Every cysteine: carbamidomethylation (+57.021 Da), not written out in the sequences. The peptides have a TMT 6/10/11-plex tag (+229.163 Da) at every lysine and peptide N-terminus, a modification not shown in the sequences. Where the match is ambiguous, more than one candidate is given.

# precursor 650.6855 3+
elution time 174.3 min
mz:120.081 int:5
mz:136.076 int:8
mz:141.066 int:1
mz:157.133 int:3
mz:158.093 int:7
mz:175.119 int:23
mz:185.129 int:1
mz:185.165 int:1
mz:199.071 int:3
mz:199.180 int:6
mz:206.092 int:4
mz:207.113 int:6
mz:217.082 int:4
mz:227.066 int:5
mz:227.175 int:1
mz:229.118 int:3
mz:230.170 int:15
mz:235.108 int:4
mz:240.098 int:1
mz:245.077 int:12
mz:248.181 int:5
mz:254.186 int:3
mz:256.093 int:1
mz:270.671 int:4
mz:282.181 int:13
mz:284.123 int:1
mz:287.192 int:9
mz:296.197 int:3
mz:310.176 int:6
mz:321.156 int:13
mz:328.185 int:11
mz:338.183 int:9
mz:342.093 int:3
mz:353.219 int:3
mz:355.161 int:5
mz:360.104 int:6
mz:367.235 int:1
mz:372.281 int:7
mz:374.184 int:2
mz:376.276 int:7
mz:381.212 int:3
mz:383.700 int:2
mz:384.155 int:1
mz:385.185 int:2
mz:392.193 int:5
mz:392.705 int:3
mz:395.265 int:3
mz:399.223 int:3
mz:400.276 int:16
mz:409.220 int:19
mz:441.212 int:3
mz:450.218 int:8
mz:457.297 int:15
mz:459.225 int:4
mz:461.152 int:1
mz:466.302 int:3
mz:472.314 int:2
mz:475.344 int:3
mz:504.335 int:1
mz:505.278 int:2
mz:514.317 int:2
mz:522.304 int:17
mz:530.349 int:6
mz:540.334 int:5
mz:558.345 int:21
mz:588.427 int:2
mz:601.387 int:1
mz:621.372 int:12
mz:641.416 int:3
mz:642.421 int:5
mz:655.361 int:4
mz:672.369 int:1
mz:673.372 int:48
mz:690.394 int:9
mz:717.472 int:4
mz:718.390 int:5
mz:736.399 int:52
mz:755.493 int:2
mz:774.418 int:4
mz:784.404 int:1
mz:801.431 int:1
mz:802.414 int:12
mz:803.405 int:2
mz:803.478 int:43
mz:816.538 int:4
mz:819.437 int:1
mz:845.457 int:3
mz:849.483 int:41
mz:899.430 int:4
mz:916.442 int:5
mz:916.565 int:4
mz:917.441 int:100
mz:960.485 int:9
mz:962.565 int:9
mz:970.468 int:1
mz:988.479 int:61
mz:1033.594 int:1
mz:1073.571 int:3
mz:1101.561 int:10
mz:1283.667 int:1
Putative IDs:
1. GLGTDEDAIIS[+27.9949]VLAYR, probability 0.90
Formula: C83[13C]4H141N20[15N]O29; Precursor error: +2.0 ppm; Share of listed intensity explained: 78%; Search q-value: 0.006; Protein's organism: Homo sapiens
Labelled peaks: imm Y (136.076), internal AI-CO (157.133), y1-NH3 (158.093), y1 (175.119), internal AI (185.129), internal TD-H2O (199.071), internal II-CO (199.180), internal AY-CO (207.113), internal TD (217.082), internal DE-H2O (227.066), internal II (227.175), internal IS[+27.9949] (229.118), tag ion (230.170), internal AY (235.108), internal DE (245.077), b1 (287.192), internal IS[+27.9949]V-H2O (310.176), y2-NH3 (321.156), internal IS[+27.9949]V (328.185), y2 (338.183), internal DED-H2O (342.093), internal DED (360.104), a2 (372.281), y3-NH3 (392.193), internal S[+27.9949]VLA (399.223), b2 (400.276), y3 (409.220), b3 (457.297), internal TDED (461.152), y4-NH3 (505.278), y4 (522.304), a4 (530.349), b4-H2O (540.334), b4 (558.345), y5 (621.372), b5-H2O (655.361), b5 (673.372), y6-H2O (718.390), y6 (736.399), a6 (774.418), b6-H2O (784.404), b6 (802.414), y7 (849.483), b7-H2O (899.430), b7 (917.441), a8 (960.485), y8 (962.565), b8-H2O (970.468), b8 (988.479), a9 (1073.571), b9 (1101.561)

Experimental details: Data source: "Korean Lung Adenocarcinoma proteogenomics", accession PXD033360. The specimen is from Homo sapiens. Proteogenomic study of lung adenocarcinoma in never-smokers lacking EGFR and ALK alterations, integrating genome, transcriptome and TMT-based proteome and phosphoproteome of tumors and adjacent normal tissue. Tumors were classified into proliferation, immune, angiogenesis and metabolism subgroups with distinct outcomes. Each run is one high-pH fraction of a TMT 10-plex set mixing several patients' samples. The sample: material: lung tissue; clinical group: never-smoker lung adenocarcinoma without EGFR or ALK alteration; extract: tryptic peptides, high-pH reversed-phase fraction, global proteome; fraction: 16. Proteolysis was carried out with trypsin. MS2 spectra: HCD, acquired on Q Exactive.